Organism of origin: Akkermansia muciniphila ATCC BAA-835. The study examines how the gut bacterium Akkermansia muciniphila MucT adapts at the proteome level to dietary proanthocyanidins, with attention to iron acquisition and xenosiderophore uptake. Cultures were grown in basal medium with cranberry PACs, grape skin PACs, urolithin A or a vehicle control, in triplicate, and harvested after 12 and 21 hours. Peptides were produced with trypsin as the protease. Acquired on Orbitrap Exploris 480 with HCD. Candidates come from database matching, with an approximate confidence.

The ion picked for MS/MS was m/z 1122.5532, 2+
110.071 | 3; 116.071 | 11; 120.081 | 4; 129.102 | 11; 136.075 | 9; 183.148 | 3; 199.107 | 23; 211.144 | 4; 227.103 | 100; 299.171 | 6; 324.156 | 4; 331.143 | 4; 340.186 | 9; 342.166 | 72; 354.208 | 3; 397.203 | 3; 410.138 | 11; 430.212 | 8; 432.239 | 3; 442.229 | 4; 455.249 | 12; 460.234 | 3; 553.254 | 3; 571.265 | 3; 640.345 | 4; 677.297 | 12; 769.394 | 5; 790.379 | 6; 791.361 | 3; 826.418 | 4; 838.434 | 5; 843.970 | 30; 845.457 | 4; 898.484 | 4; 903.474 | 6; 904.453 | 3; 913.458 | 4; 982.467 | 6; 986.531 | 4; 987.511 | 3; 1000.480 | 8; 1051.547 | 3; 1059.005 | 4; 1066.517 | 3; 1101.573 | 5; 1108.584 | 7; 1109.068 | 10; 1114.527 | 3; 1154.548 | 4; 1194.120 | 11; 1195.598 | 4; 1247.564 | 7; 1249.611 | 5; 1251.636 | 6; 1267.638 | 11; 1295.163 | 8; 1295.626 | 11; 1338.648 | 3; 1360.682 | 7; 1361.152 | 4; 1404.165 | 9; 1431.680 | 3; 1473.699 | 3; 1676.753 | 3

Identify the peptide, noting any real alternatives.
1) AVGAMPIEGSSPGIYMDILPEP 99%

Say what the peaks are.
y2-H2O+ 227.10, y3+ 342.17, y4+ 455.25, internal PGIYMD 677.30, internal YMD 410.14, y1+ 116.07, b14+ 1267.64, imm(Y) 136.08, internal PIE 340.19, b11+ 1000.48, b5+ 430.21, b11-H2O+ 982.47, b4+ 299.17, b8+ 769.39, b14-H2O+ 1249.61, b13+ 1154.55, internal PI 211.14, b10+ 913.46, y3-H2O+ 324.16, b7+ 640.35, b9+ 826.42, internal PI-CO 183.15, b17+ 1676.75

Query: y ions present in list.
y1, y3 and y4.

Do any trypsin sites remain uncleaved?
None present.

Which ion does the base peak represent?
The identity of the m/z 227.103 peak is y2-H2O+: the last 2 residues (EP), charge 1+ after loss of water.

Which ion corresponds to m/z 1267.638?
m/z 1267.638 is due to b14+, that is, the first 14 residues (AVGAMPIEGSSPGI), charge 1+.